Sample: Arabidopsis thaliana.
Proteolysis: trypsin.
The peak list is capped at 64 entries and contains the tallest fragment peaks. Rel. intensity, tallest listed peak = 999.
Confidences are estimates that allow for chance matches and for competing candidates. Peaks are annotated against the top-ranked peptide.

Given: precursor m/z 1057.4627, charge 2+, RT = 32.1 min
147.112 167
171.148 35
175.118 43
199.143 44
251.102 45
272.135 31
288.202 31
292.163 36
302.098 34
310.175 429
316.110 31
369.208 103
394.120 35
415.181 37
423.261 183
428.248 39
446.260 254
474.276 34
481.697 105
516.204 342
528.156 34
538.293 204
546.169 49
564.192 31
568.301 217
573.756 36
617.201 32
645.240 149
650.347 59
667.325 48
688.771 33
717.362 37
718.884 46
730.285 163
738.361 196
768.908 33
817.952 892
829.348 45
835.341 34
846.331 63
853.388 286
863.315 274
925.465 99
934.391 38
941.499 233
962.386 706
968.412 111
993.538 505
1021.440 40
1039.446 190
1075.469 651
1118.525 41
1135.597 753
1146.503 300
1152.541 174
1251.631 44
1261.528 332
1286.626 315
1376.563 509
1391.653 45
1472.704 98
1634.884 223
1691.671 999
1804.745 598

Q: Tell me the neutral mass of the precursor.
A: The m/z less the proton mass (1.00728), all multiplied by 2, is 2112.911 Da.

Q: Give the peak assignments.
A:
  147.112 y1
  272.135 b2
  292.163 y2-H2O
  302.098 int(ADD)
  310.175 y2
  316.110 int(DAE)
  415.181 int(LADD)
  423.261 y3
  516.204 b4
  538.293 y4
  573.756 b10^2
  645.240 b5
  667.325 y5
  738.361 y6
  846.331 b15^2
  853.388 y7
  863.315 b7
  934.391 a8
  962.386 b8
  968.412 y8
  1021.440 y9-H2O
  1039.446 y9
  1075.469 b9
  1146.503 b10
  1152.541 y10
  1261.528 b11
  1376.563 b12
  1691.671 b15
  1804.745 b16

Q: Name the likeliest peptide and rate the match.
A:
#1 RDEDESMVLADDAEDLYK [secure]